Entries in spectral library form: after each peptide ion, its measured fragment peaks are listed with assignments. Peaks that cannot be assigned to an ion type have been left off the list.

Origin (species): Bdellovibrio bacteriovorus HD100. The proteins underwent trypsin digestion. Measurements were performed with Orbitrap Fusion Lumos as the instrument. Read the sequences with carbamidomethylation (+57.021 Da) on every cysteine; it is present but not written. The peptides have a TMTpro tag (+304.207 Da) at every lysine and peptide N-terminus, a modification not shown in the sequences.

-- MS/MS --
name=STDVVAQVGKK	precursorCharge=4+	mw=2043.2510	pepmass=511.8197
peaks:
m/z: 200.102; Int: 8 "internal-AQ"
m/z: 299.171; Int: 3 "internal-VAQ"
m/z: 305.214; Int: 7 "whole tag"
m/z: 392.247; Int: 3 "b1"
m/z: 442.313; Int: 7 "y2(2+)"
m/z: 451.319; Int: 20 "y1"
m/z: 470.824; Int: 79 "y3(2+)"
m/z: 490.332; Int: 3 "internal-GK"
m/z: 520.359; Int: 43 "y4(2+)"
m/z: 575.876; Int: 14 "y5-NH3(2+)"
m/z: 584.388; Int: 18 "y5(2+)"
m/z: 608.320; Int: 92 "b3"
m/z: 619.907; Int: 27 "y6(2+)"
m/z: 669.440; Int: 4 "y7(2+)"
m/z: 679.396; Int: 7 "a4"
m/z: 689.378; Int: 2 "b4-H2O"
m/z: 707.388; Int: 100 "b4"
m/z: 806.456; Int: 22 "b5"
m/z: 877.493; Int: 10 "b6"
m/z: 1005.554; Int: 2 "b7"
Conf.: almost certain

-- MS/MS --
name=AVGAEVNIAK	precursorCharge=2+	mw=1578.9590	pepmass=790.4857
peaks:
m/z: 305.214; Int: 31 "whole tag"
m/z: 348.257; Int: 18 "a1"
m/z: 357.176; Int: 4 "internal-VGAE"
m/z: 376.251; Int: 100 "b1"
m/z: 447.324; Int: 9 "a2"
m/z: 451.319; Int: 84 "y1"
m/z: 456.244; Int: 4 "internal-EVNI"
m/z: 475.320; Int: 76 "b2"
m/z: 522.357; Int: 79 "y2"
m/z: 532.341; Int: 25 "b3"
m/z: 575.383; Int: 9 "a4"
m/z: 603.377; Int: 36 "b4"
m/z: 635.441; Int: 29 "y3"
m/z: 704.425; Int: 10 "a5"
m/z: 732.420; Int: 86 "b5"
m/z: 749.483; Int: 58 "y4"
m/z: 781.481; Int: 21 "precursor-H2O(2+)"
m/z: 803.496; Int: 8 "a6"
m/z: 831.488; Int: 55 "b6"
m/z: 848.552; Int: 36 "y5"
m/z: 917.541; Int: 10 "a7"
m/z: 945.531; Int: 88 "b7"
m/z: 959.579; Int: 4 "y6-H2O"
m/z: 977.595; Int: 20 "y6"
m/z: 1030.622; Int: 10 "y7-H2O"
m/z: 1048.632; Int: 14 "y7"
m/z: 1058.616; Int: 59 "b8"
m/z: 1088.620; Int: 3 "y8-NH3"
m/z: 1105.653; Int: 54 "y8"
m/z: 1112.622; Int: 4 "b9-NH3"
m/z: 1129.652; Int: 37 "b9"
m/z: 1204.721; Int: 33 "y9"
Conf.: almost certain